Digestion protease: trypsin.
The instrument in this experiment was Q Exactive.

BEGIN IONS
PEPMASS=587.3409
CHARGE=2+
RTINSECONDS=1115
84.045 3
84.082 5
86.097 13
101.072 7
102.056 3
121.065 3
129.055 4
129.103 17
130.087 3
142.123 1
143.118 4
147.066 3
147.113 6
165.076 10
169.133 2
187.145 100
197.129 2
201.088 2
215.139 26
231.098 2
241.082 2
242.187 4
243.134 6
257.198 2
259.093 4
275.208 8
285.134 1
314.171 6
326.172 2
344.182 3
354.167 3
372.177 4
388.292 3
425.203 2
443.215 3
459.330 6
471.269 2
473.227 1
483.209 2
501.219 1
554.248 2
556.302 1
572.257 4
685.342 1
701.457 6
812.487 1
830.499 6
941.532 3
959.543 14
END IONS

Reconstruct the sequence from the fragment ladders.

A neutral mass of 1172.667 Da follows from the precursor at m/z 587.3409 with charge 2+.

We read the y series from the C-terminus, starting from water plus a proton (19.018):
y1 147.113: +128.095 = K
y2 275.208: +128.095 = K
y3 388.292: +113.084 = L/I
y4 459.330: +71.038 = A
y6 701.457: +242.127 = a gap consistent with E + L/I, or K + N
y7 830.499: +129.042 = E
y8 959.543: +129.044 = E
Difference between MH+ and the last y ion: 214.13 = a gap consistent with L/I + T

The b-ion series, read from the N-terminus, with a start of 1.007 (one proton):
b2 215.139: +214.132 = a gap consistent with L/I + T
b3 344.182: +129.043 = E
b4 473.227: +129.045 = E

Partial sequence: [214.132]EE[242.127]ALKK. L stands for leucine or isoleucine, which have the same mass.

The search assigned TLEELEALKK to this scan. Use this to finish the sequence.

The gap of 214.132 is TL, calculated 214.132.
The gap of 242.127 is LE, calculated 242.127.
Whole peptide: calculated 1172.665 Da, measured 1172.667.

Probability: 0.99
Ions assigned: 147.11 (y1) | 275.21 (y2) | 388.29 (y3) | 459.33 (y4) | 701.46 (y6) | 830.50 (y7) | 959.54 (y8) | 215.14 (b2) | 344.18 (b3) | 473.23 (b4) | 129.10 (y1-H2O) | 130.09 (y1-NH3) | 257.20 (y2-H2O) | 812.49 (y7-H2O) | 941.53 (y8-H2O) | 471.27 (y8-H2O 2+) | 197.13 (b2-H2O) | 326.17 (b3-H2O) | 187.15 (a2) | 201.09 (internal EA) | 231.10 (internal EE-CO) | 241.08 (internal EE-H2O) | 242.19 (internal LK) | 243.13 (internal LE) | 259.09 (internal EE) | 314.17 (internal LEA) | 354.17 (internal LEE-H2O) | 372.18 (internal LEE) | 443.22 (internal ELEA) | 501.22 (internal EELE) | 84.05 (immonium E-H2O) | 84.08 (immonium K-NH3) | 86.10 (immonium L/I) | 102.06 (immonium E)